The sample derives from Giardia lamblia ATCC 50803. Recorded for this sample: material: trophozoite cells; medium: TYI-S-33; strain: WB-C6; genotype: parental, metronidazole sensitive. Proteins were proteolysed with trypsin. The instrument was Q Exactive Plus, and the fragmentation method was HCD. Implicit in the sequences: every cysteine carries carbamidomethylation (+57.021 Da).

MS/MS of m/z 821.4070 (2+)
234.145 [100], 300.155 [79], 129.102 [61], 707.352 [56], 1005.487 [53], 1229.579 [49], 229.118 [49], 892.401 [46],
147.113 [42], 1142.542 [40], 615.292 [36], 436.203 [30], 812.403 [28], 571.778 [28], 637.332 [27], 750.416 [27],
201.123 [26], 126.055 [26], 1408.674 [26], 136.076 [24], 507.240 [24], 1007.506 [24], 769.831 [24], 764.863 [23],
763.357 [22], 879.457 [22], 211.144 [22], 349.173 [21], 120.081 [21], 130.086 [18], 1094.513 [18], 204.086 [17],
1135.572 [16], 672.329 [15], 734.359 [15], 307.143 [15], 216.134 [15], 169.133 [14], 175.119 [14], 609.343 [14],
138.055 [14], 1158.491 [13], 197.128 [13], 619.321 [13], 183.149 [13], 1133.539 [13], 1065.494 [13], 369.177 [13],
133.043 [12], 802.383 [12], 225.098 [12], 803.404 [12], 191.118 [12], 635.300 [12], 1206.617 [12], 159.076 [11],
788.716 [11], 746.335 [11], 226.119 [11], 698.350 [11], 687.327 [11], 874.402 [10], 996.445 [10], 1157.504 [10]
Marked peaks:
| m/z | ion |
|---|---|
| 147.113 | y1 |
| 234.145 | y2 |
| 349.173 | y3 |
| 436.203 | y4 |
| 507.240 | y5 |
| 635.300 | y6 |
| 763.357 | y7 |
| 892.401 | y8 |
| 1005.487 | y9 |
| 1142.542 | y10 |
| 571.778 | y10++ |
| 1229.579 | y11 |
| 615.292 | y11++ |
| 707.352 | y13++ |
| 764.863 | y14++ |
| 229.118 | b2 |
| 300.155 | b3 |
| 637.332 | b6 |
| 750.416 | b7 |
| 879.457 | b8 |
| 1007.506 | b9 |
| 1135.572 | b10 |
| 1206.617 | b11 |
| 1408.674 | b13 |
| 129.102 | y1-H2O |
| 130.086 | y1-NH3 |
| 216.134 | y2-H2O |
| 746.335 | y7-NH3 |
| 698.350 | y13-H2O++ |
| 619.321 | b6-H2O |
| 201.123 | a2 |
| 812.403 | precursor-H2O++ |
| 159.076 | int AS |
| 225.098 | int SH |
ID: IDALSHLEQQASDSK 0.99
PTMs: none
Chemical formula: C68H112N20O27
Theoretical neutral mass: 1640.8006 Da
Precursor mass error: -0.7 ppm
Intensity explained: 71%
Bonds covered: 14 of 14
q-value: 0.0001
From protein: Axoneme-associated protein GASP-180 (GL50803_0013475, A0A644F9I4)
Measured neutral mass: 1640.799 Da
Stretches of unproven order: none